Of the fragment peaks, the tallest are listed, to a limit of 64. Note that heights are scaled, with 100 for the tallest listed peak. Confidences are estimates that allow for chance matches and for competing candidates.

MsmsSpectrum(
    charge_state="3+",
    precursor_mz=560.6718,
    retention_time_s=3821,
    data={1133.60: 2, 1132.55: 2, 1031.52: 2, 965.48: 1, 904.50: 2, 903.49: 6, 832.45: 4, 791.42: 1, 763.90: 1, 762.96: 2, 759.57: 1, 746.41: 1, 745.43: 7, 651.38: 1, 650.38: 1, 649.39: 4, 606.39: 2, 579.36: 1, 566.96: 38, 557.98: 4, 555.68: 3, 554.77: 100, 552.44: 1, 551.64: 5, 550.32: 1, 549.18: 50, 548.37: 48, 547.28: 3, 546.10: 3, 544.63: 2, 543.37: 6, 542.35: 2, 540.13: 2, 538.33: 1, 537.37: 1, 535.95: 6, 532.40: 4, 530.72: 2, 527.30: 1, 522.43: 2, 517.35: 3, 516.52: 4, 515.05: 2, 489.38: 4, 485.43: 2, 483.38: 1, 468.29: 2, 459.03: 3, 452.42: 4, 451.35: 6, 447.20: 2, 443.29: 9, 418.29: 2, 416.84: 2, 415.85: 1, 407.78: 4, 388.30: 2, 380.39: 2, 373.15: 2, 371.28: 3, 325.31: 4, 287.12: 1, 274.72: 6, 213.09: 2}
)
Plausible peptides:
#1 [TMTpro]-LMPVSAQTPK[TMTpro]: 99%
Precursor error: -0.1 ppm; Matched intensity: 74%; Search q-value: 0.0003; Protein: M-phase phosphoprotein 8 (MPHOSPH8, Q99549); Location: 378-387; Species: Homo sapiens; Precursor neutral mass: 1678.994 Da
Marked peaks:
y1	451.35
y2	548.37
y2^2	274.72
y3	649.39
y3^2	325.31
b1	418.29
b2	549.18
b4	745.43
b5	832.45
b5^2	416.84
b6	903.49
b7	1031.52
b8^2	566.96
b5-H2O^2	407.78
b6-H2O^2	443.29
precursor-H2O^3	554.77
b2+i	550.32
y3+i	650.38
b4+i	746.41
b6+i	904.50

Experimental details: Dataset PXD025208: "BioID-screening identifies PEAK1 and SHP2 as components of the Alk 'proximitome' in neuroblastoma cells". This sample is of Homo sapiens origin. Recorded for this sample: strain: neuroblastoma cell line expressing inducible ALK-BirA*; material: cells; extract: streptavidin pull-down of biotinylated proteins. The sample was digested using trypsin. Acquisition: CID on Orbitrap Fusion Lumos. The fragment scans are low resolution (about ±0.5 m/z).